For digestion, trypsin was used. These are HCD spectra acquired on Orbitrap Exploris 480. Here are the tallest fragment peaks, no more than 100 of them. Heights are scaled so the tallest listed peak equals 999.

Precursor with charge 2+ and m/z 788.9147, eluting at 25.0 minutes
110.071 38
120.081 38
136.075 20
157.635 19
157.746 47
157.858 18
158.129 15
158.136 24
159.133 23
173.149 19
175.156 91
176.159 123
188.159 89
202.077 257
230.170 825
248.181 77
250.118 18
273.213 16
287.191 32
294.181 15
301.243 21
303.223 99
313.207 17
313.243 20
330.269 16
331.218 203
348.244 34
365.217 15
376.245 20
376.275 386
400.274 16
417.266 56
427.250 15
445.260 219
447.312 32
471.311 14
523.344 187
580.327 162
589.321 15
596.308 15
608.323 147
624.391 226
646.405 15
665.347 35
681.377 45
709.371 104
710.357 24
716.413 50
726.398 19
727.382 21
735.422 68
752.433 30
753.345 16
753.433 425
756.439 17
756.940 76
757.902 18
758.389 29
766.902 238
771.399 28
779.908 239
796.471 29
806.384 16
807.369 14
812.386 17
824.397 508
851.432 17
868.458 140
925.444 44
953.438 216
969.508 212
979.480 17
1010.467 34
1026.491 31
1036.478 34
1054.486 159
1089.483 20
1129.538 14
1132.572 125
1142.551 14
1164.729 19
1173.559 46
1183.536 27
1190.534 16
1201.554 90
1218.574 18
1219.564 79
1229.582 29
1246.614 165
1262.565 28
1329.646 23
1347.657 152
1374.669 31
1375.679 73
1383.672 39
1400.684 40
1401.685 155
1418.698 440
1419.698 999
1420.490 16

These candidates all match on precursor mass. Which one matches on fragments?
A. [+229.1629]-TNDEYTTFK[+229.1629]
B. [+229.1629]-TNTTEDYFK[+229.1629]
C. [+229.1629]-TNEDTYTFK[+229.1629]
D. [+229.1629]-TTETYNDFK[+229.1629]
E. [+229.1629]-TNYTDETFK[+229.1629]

Chosen: E ([+229.1629]-TNYTDETFK[+229.1629]). Matched fragment ions of the b and y series: 10 for A, 8 for B, 10 for C, 6 for D and 16 for E.

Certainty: 99%
Assigned peaks:
m/z 376.275: y1
m/z 523.344: y2
m/z 624.391: y3
m/z 753.433: y4
m/z 868.458: y5
m/z 969.508: y6
m/z 1132.572: y7
m/z 1246.614: y8
m/z 331.218: b1
m/z 445.260: b2
m/z 608.323: b3
m/z 709.371: b4
m/z 824.397: b5
m/z 953.438: b6
m/z 1054.486: b7
m/z 1201.554: b8
m/z 735.422: y4-H2O
m/z 851.432: y5-NH3
m/z 1229.582: y8-NH3
m/z 427.250: b2-H2O
m/z 806.384: b5-H2O
m/z 807.369: b5-NH3
m/z 1036.478: b7-H2O
m/z 1183.536: b8-H2O
m/z 303.223: a1
m/z 417.266: a2
m/z 580.327: a3
m/z 681.377: a4
m/z 925.444: a6
m/z 1026.491: a7
m/z 1173.559: a8
m/z 779.908: precursor-H2O++
m/z 120.081: imm. F
m/z 136.075: imm. Y
m/z 230.170: tag ion